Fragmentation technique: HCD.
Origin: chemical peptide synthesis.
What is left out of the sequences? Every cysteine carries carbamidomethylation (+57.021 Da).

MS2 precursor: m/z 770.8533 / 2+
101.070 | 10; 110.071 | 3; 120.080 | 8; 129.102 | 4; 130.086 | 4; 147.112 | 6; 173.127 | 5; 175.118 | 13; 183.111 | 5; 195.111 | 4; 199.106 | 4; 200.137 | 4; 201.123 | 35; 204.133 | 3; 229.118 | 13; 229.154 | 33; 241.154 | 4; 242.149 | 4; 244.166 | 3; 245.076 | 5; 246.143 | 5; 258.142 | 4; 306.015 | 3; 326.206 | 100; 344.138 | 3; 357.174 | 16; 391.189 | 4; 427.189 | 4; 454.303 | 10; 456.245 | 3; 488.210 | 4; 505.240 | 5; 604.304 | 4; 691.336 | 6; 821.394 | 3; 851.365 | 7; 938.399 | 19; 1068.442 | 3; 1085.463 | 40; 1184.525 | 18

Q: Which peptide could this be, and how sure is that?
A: DLQVFSCSVNSER (99%)

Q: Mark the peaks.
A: y9 (1085.463); a2 (201.123); y8 (938.399); y10 (1184.525); b3 (357.174); b2 (229.118); y1 (175.118); imm. Q (101.070); imm. F (120.080); y7 (851.365); y6 (691.336); y4 (505.240); y4-NH3 (488.210); y5 (604.304); int LQ (242.149); y3 (391.189); b4 (456.245); y9-NH3 (1068.442)

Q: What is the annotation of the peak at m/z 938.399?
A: m/z 938.399 is due to y8, that is, the last 8 residues (SCSVNSER), charge 1+.

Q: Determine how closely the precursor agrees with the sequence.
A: Calculated m/z 770.8567 implies an error of -4.4 ppm.